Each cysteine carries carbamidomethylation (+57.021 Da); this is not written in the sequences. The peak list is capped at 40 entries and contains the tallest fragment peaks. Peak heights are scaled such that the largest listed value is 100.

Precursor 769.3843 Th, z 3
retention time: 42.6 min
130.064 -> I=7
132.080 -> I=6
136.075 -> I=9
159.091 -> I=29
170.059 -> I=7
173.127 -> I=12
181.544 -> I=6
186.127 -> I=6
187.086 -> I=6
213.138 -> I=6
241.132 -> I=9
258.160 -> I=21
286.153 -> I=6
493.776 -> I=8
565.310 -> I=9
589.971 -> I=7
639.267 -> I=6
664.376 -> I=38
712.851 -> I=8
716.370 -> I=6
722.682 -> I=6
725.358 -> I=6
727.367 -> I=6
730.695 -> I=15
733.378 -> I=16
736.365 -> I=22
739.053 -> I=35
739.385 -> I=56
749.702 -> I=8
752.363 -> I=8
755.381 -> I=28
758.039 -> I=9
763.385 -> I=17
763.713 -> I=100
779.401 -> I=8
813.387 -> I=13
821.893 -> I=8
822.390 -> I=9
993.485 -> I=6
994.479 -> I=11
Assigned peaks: {"136.08": "imm. Y", "159.09": "imm. W", "258.16": "a2", "286.15": "b2", "565.31": "y4", "664.38": "y5", "755.38": "b11-H2O++", "763.39": "precursor-H2O+++", "763.71": "precursor-NH3+++", "779.40": "y6", "813.39": "b12-NH3++", "821.89": "b12++", "822.39": "b12++ 13C"}
Peptide call: WVAWRNRCQNRDVRQYV
Est. probability: 90%
Other contenders: none found
Mods: only the fixed ones
Chemical formula: C100H152N36O26S
Mass error: -3.8 ppm
Share of listed intensity explained: 49%
Bond coverage: 4 of 16
Neutral mass: 2305.131 Da
Residues whose order the peaks leave open: W1-V2, A3-R11, R14-V17

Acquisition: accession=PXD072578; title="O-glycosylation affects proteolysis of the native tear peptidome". The origin of the sample is Homo sapiens. Sample details: material: tear fluid; extract: endogenous peptides (10 kDa filtrate). The peptides were analyzed without enzymatic digestion. Data were collected with HCD fragmentation on Orbitrap Eclipse.